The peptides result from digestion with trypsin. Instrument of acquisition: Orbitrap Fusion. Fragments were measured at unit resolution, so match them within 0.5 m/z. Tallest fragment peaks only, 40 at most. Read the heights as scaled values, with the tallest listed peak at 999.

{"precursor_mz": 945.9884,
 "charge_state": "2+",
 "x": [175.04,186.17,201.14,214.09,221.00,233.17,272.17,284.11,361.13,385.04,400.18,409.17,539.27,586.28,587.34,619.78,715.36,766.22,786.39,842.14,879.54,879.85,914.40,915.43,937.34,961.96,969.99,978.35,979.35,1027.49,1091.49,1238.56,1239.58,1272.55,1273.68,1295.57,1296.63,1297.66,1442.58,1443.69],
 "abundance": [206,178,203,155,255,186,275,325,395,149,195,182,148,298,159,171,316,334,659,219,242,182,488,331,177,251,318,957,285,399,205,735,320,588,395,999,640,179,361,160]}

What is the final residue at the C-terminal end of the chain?
The residue is arginine (R).

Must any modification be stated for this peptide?
Modifications to report: none.

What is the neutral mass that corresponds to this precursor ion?
1889.962 Da, found by subtracting 1.00728 from the m/z and multiplying the difference by 2.

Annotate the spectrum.
y1 175.04; y2 272.17; y3 400.18; y5 586.28; y6 715.36; y7 786.39; y8 914.40; y9 1027.49; y11 1238.56; y11++ 619.78; y12 1295.57; y13 1442.58; b2 201.14; b3-H2O 284.11; y8 iso1 915.43; y11 iso1 1239.58; y12 iso1 1296.63; y13 iso1 1443.69

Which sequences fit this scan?
LSTFFGPNLQAEVSQPR (firm)

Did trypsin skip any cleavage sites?
It has none.